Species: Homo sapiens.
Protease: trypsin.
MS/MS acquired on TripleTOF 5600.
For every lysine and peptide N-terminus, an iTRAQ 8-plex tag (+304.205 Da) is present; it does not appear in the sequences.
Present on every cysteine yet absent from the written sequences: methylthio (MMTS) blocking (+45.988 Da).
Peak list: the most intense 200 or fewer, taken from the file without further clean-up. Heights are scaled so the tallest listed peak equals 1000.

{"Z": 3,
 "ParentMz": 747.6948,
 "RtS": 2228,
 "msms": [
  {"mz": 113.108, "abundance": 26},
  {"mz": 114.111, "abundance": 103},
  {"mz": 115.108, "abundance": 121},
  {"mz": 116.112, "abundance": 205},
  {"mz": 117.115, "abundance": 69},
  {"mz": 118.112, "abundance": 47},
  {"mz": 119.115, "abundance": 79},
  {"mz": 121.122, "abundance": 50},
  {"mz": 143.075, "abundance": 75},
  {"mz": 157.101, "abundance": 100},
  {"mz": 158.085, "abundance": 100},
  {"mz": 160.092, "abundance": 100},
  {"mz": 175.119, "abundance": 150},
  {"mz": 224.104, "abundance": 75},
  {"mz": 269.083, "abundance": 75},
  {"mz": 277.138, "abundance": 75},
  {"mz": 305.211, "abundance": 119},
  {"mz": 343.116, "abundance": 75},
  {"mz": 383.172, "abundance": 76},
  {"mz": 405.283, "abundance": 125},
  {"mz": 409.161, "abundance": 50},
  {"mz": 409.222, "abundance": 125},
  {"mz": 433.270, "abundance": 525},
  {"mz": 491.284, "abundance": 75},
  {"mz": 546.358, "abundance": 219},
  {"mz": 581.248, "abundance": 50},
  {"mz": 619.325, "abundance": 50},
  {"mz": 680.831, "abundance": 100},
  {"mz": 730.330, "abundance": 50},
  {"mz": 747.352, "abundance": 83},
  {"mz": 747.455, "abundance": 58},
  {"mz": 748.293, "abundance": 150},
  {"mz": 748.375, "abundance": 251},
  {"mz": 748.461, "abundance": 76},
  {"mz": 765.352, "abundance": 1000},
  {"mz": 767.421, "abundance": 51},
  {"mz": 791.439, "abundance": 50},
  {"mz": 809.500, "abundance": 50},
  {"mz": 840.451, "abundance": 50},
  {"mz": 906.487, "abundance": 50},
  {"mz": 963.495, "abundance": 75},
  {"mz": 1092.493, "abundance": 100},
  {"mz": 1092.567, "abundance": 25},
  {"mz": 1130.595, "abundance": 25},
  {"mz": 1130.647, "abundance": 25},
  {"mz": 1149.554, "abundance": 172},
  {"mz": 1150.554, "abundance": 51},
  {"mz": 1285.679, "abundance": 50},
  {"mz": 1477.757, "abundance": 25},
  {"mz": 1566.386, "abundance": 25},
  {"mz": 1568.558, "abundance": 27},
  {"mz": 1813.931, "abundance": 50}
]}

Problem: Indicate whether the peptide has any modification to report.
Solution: No, nothing to report.

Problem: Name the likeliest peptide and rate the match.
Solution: QISGTDGEGNNVPSGDFSR
Probability: 0.99

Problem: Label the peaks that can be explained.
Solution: 113.108 is tag reporter, 114.111 is tag reporter, 115.108 is tag reporter, 116.112 is tag reporter, 117.115 is tag reporter, 118.112 is tag reporter, 119.115 is tag reporter, 121.122 is tag reporter, 175.119 is y1, 305.211 is cleaved tag, 405.283 is a1, 409.222 is y3, 433.270 is b1, 546.358 is b2, 765.352 is y7, 906.487 is b6, 963.495 is b7, 1092.493 is y10, 1092.567 is b8, 1149.554 is b9, 1150.554 is b9 iso1